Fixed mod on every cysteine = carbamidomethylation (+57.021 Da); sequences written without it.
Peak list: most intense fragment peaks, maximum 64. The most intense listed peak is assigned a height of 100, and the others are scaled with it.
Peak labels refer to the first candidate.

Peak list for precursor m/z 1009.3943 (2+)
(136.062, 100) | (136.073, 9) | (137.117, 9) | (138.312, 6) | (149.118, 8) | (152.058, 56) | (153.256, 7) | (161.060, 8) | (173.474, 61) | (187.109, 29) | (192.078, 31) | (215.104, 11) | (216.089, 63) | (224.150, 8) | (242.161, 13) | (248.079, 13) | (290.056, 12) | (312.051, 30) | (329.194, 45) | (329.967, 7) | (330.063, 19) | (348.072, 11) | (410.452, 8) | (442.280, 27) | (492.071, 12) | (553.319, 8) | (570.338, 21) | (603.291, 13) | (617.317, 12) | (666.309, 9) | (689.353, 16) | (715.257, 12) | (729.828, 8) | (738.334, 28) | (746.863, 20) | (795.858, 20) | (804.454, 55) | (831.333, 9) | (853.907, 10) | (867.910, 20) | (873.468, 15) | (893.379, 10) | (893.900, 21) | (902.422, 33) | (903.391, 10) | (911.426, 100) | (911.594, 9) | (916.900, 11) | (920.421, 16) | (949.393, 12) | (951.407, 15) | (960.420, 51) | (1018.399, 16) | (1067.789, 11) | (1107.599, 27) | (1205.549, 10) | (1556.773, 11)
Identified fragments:
* 242.161 = y2
* 329.194 = y3
* 442.280 = y4
* 570.338 = y5
* 804.454 = y7
* 603.291 = y10²⁺
* 215.104 = b2
* 137.117 = y1-H2O
* 224.150 = y2-H2O
* 873.468 = y8-H3PO4
* 1107.599 = y10-H3PO4
* 666.309 = y12-H3PO4²⁺
* 738.334 = y14-H3PO4²⁺
* 795.858 = y15-H3PO4²⁺
* 715.257 = b8-H3PO4
* 187.109 = a2
* 960.420 = parent-H3PO4²⁺
Proposed sequence: DVDDGSGS(+79.97)PHS(+79.97)PHQLSSK(+8.01)
Estimated confidence: 0.90
Not ruled out: DVDDGS(+79.97)GSPHS(+79.97)PHQLSSK(+8.01) (prob. 0.05)
The fragments leave the site open.
Formula: C69[13C]6H118N22[15N]2O37P2
Mass error: +1.7 ppm
Order not fixed by the main ion series: D1-V2, D3-S8, P9-S11, P12-H13, S17-K18

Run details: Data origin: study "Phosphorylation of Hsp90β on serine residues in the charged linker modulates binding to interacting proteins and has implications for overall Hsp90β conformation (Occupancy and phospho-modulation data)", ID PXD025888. Biological source: Homo sapiens. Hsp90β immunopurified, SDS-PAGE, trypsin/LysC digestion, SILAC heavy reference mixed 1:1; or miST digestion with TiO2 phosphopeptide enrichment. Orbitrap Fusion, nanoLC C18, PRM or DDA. The data come from Orbitrap Fusion.